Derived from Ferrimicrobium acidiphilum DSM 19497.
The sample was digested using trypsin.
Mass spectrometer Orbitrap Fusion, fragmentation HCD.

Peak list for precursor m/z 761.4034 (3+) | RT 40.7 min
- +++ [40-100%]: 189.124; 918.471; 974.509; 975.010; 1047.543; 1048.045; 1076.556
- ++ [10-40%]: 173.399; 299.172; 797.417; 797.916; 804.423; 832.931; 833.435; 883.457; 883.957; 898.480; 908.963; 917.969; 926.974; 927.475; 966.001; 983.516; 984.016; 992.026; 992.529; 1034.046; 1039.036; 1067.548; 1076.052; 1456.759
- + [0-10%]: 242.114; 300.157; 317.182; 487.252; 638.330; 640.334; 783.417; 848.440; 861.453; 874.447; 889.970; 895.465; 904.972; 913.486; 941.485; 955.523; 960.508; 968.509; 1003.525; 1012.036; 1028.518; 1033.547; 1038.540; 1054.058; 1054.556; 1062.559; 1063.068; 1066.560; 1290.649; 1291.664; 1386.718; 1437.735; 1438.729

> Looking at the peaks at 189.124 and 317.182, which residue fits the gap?
The gap is 128.058, which matches glutamine (Q), residue mass 128.059.

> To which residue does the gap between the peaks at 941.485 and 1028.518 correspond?
It works out to 87.033, which fits serine (S) (residue mass 87.032).

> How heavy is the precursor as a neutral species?
Using (m/z − 1.00728) × 3, the mass is 2281.188 Da.

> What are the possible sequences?
ASTNLAVFHSPFLAHATSLQGL
Estimated confidence: 99%
Next best: none

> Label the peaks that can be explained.
1048.045 → b_20++ isotope
975.010 → b_19-NH3++
189.124 → y_2
1047.543 → b_20++
1076.556 → b_21++ isotope
974.509 → b_19-H2O++
918.471 → b_18-H2O++ isotope
984.016 → b_19++ isotope
917.969 → b_18-H2O++
927.475 → b_18++ isotope
1076.052 → b_21++
883.957 → b_17++ isotope
983.516 → b_19++
833.435 → b_16++ isotope
926.974 → b_18++
832.931 → b_16++
883.457 → b_17++
1067.548 → b_21-NH3++
299.172 → y_3-H2O
1039.036 → b_20-NH3++
797.916 → b_15++ isotope
804.423 → b_8
1456.759 → b_14
898.480 → y_17++
797.417 → b_15++
1054.556 → y_20-NH3++ isotope
487.252 → b_5
941.485 → b_9
1063.068 → y_20++ isotope
889.970 → y_17-NH3++
1028.518 → b_10
1038.540 → b_20-H2O++
317.182 → y_3
913.486 → a_9
242.114 → b_3-H2O
1012.036 → y_19++
1054.058 → y_20-NH3++
1062.559 → y_20++
640.334 → b_7-NH3
1003.525 → y_19-NH3++
300.157 → y_3-NH3
874.447 → b_17-H2O++

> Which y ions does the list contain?
y2, y3, y17, y19 and y20.

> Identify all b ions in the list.
b5, b8, b9, b10, b14, b15, b16, b17, b18, b19, b20 and b21.

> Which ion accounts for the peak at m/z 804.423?
m/z 804.423 = b_8; the first 8 residues (ASTNLAVF), charge 1+.

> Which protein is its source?
Endolytic murein transglycosylase (mltG, A0A0D8FXI7), residues 140 to 161.